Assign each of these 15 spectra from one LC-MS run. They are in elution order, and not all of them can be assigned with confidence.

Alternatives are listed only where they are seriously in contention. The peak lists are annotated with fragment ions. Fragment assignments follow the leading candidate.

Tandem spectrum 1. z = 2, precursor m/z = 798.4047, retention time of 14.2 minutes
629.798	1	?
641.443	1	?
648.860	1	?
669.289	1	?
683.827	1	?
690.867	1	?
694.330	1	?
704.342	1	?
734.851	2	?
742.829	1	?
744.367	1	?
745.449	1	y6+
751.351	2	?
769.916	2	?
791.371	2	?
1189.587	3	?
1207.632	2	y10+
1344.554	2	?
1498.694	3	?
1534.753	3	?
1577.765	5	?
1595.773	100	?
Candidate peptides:
1) SETAPDSYKVQDKK (low)

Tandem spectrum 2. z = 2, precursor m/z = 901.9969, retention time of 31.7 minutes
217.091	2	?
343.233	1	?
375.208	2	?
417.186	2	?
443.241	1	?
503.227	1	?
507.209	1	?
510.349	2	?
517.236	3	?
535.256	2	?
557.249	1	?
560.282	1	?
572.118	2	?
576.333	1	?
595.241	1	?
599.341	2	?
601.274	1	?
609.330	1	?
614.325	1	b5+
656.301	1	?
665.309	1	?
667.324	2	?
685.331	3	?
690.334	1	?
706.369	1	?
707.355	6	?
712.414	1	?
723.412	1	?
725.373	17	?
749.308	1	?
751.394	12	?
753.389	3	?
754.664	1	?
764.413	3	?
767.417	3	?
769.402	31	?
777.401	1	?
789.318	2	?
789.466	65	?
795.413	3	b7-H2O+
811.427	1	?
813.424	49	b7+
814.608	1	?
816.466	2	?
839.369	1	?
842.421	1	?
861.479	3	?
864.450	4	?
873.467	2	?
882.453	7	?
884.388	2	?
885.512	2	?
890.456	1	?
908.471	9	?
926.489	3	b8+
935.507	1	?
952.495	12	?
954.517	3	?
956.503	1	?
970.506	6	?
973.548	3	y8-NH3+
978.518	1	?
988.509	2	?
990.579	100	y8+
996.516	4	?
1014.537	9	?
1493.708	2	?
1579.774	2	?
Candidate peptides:
1) QSRLEQALKQAEVFR (low)

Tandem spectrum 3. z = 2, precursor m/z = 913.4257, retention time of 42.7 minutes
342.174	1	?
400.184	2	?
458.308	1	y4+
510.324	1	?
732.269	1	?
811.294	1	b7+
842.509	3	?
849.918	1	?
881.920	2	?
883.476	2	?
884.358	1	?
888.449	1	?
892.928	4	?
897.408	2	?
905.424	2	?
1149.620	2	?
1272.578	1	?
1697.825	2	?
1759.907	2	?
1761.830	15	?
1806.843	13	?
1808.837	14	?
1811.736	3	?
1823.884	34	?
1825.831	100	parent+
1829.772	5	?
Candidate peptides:
1) SM(+15.99)EDKGM(+15.99)TNINDGLLR (low)

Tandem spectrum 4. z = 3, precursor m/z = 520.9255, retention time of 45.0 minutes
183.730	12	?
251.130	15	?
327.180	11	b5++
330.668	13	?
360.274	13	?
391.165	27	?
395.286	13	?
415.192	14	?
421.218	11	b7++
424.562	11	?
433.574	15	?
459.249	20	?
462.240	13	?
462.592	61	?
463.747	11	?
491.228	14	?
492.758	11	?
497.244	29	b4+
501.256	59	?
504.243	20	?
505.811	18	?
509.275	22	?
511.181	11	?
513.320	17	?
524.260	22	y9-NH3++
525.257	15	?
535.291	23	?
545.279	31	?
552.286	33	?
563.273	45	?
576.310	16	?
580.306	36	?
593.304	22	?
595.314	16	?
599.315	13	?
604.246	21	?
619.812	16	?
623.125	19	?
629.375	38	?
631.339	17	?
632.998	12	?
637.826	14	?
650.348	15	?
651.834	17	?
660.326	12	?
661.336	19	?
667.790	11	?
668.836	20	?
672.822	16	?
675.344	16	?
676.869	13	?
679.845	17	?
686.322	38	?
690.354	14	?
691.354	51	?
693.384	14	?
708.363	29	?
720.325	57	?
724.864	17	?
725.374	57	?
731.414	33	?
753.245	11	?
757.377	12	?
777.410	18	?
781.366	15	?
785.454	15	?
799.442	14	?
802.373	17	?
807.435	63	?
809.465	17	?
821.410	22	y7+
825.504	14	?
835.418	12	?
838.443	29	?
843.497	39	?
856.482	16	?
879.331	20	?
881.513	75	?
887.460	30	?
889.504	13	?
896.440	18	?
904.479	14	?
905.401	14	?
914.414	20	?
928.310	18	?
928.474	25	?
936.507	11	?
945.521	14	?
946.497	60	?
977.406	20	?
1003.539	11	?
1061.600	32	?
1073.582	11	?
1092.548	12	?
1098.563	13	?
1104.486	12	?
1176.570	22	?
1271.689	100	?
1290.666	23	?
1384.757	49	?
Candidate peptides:
1) SFYVRSTDPTM(+15.99)IK (fairly high)
Share of listed intensity explained: 4%; Species: Homo sapiens

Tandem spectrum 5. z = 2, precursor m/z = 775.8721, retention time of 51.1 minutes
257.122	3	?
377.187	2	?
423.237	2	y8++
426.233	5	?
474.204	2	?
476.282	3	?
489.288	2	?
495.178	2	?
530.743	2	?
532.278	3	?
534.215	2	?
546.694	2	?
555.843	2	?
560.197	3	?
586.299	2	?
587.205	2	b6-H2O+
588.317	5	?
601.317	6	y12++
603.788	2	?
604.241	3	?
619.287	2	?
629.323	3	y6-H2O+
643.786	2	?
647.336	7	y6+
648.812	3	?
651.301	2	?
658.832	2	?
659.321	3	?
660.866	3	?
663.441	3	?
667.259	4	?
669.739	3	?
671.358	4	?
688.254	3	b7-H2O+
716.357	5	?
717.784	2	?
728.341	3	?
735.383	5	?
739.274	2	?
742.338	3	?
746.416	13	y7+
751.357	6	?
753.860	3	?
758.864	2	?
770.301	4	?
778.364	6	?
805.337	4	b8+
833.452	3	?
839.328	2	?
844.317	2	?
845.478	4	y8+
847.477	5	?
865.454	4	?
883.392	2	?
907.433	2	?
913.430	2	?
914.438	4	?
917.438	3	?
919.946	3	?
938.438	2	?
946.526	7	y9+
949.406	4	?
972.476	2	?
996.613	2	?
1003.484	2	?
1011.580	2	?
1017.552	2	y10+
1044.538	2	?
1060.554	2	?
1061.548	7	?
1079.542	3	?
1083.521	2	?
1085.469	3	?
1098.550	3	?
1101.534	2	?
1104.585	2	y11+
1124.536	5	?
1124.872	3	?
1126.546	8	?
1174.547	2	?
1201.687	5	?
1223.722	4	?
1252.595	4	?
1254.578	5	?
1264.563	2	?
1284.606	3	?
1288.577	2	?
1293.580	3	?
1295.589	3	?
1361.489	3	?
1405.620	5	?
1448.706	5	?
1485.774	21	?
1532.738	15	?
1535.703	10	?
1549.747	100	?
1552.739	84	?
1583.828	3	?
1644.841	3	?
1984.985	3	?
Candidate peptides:
1) M(+15.99)DSPSATVVSAVQSR (fairly high)
Share of listed intensity explained: 10%; Species: Homo sapiens

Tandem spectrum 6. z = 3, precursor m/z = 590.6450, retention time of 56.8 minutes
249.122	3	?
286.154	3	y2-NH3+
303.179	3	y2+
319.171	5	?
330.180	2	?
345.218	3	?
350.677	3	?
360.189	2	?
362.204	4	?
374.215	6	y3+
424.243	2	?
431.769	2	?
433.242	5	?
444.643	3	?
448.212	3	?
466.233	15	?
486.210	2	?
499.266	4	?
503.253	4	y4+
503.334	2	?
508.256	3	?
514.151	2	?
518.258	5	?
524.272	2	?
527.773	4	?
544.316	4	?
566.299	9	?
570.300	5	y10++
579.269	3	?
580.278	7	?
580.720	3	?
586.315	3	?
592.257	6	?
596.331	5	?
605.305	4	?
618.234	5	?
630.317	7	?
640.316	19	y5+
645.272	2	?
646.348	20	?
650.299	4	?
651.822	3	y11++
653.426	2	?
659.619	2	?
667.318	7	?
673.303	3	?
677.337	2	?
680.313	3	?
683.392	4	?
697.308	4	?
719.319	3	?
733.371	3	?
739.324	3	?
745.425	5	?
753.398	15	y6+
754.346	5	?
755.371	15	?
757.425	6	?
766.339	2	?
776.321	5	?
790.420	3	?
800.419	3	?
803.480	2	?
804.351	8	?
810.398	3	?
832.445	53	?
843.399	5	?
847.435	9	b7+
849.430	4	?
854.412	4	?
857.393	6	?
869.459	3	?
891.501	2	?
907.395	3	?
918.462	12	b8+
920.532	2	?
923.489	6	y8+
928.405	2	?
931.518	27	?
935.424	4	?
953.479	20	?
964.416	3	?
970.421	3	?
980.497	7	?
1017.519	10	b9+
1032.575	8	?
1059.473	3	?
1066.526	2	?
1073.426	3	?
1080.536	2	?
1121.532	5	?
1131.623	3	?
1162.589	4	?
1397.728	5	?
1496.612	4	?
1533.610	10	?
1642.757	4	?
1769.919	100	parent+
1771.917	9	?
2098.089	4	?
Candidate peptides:
1) TRLPYTDAVLHEAQR (fairly high)
Share of listed intensity explained: 29%; Species: Homo sapiens

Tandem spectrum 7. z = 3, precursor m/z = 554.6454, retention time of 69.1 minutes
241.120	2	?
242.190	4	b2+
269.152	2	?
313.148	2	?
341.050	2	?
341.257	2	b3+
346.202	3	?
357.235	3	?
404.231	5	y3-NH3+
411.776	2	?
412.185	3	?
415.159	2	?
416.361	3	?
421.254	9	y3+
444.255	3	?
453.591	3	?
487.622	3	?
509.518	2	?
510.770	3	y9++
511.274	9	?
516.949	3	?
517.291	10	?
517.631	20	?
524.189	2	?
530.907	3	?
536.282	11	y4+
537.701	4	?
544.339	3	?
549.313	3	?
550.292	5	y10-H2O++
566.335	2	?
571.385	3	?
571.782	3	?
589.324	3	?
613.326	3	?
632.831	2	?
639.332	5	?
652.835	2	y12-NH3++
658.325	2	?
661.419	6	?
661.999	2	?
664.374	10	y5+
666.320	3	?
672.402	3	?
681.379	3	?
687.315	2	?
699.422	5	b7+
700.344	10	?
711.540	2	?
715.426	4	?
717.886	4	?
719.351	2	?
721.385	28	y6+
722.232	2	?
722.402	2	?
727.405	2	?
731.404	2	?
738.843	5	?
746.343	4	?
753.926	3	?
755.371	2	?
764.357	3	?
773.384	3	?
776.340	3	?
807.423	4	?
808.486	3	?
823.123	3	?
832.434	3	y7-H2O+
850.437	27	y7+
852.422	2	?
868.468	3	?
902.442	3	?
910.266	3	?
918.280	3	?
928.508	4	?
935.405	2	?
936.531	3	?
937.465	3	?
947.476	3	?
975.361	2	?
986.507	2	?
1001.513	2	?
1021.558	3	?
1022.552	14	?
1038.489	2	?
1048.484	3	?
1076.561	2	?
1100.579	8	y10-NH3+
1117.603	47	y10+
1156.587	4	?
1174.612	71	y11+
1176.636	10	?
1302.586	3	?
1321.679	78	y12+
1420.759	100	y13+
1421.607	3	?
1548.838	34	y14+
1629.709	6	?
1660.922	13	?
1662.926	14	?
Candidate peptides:
1) IKVFGPGIEGKDVFR (high)
Share of listed intensity explained: 59%; Species: Homo sapiens

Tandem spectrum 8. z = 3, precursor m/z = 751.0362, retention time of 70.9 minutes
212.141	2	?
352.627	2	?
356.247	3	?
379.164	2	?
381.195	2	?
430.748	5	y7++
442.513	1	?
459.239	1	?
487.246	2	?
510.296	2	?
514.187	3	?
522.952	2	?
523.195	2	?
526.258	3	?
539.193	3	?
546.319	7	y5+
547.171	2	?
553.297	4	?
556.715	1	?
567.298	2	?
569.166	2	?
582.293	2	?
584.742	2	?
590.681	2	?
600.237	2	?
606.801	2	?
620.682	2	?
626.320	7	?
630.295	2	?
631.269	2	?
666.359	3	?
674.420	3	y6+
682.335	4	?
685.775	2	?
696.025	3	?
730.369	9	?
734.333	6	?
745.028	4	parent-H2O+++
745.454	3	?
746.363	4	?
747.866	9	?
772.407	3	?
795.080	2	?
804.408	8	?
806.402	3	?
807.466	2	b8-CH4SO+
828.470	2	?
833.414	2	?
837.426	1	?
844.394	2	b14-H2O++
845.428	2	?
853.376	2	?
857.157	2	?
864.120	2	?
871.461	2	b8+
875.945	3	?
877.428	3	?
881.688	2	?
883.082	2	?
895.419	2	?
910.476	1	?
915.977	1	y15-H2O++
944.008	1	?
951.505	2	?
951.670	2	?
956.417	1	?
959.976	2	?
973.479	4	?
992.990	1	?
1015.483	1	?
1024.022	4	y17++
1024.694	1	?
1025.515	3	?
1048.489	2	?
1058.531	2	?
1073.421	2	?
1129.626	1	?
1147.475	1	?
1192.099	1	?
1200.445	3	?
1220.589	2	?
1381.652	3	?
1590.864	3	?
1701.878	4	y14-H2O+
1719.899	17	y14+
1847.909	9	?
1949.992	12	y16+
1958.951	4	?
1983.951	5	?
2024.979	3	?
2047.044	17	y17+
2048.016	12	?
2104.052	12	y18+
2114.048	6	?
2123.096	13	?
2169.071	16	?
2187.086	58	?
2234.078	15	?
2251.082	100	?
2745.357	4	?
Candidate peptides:
1) M(+15.99)GPTELLIEM(+15.99)EDWKGDKVK (fairly high)
Share of listed intensity explained: 18%; Species: Homo sapiens

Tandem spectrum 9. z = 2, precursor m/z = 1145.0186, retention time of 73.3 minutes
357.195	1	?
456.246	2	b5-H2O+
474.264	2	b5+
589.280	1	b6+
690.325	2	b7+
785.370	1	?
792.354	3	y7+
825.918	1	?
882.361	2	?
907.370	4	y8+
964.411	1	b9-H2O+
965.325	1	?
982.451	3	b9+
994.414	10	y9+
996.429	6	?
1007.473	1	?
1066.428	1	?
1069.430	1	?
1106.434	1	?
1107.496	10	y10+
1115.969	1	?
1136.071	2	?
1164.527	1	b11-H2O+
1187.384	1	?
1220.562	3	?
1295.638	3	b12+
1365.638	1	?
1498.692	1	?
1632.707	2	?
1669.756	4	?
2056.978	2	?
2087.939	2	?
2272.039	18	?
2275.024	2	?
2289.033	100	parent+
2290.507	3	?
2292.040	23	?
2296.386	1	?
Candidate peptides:
1) TTATVDTYESLLSDSNSNQSR (fairly high)
Share of listed intensity explained: 63%; Species: Homo sapiens

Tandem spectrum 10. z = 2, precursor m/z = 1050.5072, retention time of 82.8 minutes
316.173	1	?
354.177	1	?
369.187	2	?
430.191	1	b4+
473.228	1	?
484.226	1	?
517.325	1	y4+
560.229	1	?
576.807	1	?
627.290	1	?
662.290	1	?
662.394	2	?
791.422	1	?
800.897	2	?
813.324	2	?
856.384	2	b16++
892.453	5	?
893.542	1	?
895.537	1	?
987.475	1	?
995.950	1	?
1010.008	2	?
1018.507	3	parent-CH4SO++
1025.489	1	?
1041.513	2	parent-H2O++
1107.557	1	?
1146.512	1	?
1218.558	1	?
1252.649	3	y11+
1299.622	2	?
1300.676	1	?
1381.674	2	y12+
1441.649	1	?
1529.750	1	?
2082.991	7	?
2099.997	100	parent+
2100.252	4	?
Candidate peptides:
1) ESVNAAFEM(+15.99)TLTEGSKLEK (fairly high)
Share of listed intensity explained: 69%; Species: Homo sapiens

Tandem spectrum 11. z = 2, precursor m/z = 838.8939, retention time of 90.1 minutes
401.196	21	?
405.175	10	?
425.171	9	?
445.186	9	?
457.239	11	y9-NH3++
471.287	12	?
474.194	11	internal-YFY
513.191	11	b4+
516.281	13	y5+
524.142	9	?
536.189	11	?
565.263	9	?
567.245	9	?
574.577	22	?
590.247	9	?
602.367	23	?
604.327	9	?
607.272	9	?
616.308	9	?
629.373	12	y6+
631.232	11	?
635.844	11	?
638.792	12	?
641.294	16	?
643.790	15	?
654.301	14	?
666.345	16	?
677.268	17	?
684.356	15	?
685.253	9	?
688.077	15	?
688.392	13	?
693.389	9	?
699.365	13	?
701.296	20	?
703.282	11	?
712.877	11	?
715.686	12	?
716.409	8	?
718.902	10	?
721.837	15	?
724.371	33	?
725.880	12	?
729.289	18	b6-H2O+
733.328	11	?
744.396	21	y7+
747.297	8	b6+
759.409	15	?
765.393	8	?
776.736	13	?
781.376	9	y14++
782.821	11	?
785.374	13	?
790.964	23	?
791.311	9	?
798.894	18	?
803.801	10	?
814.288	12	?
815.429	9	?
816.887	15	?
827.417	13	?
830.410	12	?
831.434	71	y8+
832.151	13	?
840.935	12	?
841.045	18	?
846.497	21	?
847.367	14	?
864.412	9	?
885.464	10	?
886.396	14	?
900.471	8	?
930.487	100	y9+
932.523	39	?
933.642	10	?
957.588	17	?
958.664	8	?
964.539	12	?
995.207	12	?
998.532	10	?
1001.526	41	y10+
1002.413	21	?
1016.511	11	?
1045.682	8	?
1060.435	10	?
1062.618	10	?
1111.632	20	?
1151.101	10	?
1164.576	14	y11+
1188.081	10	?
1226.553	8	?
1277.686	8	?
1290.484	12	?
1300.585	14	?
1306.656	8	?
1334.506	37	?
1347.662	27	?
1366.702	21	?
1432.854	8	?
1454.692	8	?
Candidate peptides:
1) DSYFYAVSDLQVGGR (high)
Share of listed intensity explained: 22%; Species: Homo sapiens

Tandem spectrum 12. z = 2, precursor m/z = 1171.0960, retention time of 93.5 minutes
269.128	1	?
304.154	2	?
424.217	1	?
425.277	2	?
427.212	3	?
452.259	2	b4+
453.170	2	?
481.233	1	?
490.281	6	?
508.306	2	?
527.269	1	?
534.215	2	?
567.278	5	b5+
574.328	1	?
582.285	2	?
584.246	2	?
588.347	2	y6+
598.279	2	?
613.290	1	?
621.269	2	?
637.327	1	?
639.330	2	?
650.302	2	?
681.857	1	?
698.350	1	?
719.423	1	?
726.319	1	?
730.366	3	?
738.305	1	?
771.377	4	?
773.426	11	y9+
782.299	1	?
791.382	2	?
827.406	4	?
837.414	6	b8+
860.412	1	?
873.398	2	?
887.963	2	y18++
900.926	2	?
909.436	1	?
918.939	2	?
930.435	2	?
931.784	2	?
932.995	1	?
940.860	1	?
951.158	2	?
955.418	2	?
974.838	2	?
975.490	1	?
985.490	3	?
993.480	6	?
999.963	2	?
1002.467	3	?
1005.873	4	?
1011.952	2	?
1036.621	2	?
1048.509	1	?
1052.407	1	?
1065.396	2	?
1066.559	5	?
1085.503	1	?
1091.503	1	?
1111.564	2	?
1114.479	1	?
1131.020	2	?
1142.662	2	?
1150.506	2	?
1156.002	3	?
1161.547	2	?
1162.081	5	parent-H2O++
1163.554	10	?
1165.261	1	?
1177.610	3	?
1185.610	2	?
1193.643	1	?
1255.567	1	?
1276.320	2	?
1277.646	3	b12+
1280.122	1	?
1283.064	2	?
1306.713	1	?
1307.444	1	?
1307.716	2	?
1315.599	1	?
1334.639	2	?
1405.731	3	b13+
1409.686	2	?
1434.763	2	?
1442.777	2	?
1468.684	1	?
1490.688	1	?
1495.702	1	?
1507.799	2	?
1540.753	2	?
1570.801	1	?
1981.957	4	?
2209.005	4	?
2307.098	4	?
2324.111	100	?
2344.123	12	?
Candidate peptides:
1) (-17.03)-QVQLDAQAAQQLQYGGAVGTVGR (fairly high)
Share of listed intensity explained: 11%; Species: Homo sapiens

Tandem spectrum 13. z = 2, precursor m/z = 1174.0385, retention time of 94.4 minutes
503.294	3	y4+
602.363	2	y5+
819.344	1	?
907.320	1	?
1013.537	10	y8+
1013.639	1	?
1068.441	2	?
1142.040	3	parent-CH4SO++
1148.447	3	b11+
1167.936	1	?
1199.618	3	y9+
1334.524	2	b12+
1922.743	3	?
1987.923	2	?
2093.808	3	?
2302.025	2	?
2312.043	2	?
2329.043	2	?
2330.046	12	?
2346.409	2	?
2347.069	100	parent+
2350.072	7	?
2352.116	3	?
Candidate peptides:
1) M(+15.99)VGGQDTQEGEWPWQVSIQR (low)

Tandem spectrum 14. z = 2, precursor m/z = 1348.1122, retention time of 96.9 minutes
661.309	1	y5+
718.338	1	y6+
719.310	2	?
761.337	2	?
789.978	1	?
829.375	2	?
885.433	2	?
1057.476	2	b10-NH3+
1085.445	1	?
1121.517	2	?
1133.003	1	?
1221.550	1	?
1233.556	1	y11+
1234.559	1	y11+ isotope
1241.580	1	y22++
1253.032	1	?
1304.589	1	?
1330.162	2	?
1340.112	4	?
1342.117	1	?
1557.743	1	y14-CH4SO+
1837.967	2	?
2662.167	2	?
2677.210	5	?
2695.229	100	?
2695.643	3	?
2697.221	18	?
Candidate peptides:
1) VNAFNQDITALM(+15.99)QGEETVGEEDIR (low)

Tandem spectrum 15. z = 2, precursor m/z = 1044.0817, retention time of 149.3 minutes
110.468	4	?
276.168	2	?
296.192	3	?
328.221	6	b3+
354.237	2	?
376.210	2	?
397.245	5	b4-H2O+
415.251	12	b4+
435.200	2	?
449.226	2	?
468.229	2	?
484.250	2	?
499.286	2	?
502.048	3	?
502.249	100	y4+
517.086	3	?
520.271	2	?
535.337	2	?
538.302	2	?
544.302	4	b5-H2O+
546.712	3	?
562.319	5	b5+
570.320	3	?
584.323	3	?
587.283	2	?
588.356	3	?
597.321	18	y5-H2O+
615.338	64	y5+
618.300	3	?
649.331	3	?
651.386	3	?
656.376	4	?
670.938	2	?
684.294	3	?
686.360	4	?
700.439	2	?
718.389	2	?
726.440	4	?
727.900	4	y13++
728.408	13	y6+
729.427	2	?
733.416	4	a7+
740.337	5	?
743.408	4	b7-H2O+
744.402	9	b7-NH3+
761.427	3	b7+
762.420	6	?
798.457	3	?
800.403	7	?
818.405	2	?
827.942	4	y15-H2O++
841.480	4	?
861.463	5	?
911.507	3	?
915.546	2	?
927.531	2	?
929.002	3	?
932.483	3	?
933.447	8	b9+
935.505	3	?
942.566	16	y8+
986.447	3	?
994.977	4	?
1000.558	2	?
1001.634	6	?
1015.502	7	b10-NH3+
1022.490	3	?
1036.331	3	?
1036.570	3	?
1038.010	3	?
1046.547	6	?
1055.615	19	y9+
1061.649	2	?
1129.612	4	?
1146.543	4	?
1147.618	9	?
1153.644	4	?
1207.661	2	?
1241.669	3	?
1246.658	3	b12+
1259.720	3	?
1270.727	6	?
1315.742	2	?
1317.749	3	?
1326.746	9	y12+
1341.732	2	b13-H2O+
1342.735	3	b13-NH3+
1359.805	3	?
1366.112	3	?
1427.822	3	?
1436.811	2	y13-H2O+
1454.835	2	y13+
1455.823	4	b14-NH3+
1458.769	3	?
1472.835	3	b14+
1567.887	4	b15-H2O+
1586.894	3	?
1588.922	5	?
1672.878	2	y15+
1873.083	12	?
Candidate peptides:
1) TLLSFAQGDVITLLIPEEK (high)
Share of listed intensity explained: 59%; Species: Homo sapiens

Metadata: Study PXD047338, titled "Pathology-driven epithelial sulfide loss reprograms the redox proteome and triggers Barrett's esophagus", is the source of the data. The material is from Homo sapiens. Sample conditions: material: esophageal biopsy. The proteins had been digested by trypsin. The spectra were recorded on timsTOF Pro 2.